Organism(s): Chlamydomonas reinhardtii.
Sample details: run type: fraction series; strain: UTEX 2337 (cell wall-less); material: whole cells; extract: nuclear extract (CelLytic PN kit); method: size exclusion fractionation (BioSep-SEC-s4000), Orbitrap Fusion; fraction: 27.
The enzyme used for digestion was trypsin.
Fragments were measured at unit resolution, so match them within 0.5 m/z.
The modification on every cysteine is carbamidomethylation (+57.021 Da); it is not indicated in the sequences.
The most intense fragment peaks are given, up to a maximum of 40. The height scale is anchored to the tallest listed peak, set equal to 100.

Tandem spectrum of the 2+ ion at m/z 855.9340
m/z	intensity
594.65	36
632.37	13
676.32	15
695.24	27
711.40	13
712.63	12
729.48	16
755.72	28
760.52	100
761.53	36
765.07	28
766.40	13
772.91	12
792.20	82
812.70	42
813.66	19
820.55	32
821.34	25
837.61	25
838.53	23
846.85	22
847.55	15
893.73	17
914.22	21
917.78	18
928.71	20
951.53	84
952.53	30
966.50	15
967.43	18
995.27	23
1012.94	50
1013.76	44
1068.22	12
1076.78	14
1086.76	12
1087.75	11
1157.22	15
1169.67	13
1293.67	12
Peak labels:
760.52,y6
1169.67,y9
792.20,y13^2
951.53,b8
1293.67,b10
846.85,precursor-H2O^2
761.53,y6 isotope
952.53,b8 isotope
Leading candidate: KGDQLFFDWRPSSK - highly likely, 90%
Mods: none | Formula: C79H115N21O22 | Calculated monoisotopic mass: 1709.8526 Da | Precursor mass error: +0.5 ppm | Intensity explained: 36% | Backbone bonds with an ion: 4 of 13 | Organism: Chlamydomonas reinhardtii | Neutral mass: 1709.853 Da | Residues whose order the peaks leave open: G2-L5, F6-D8, W9-R10, P11-K14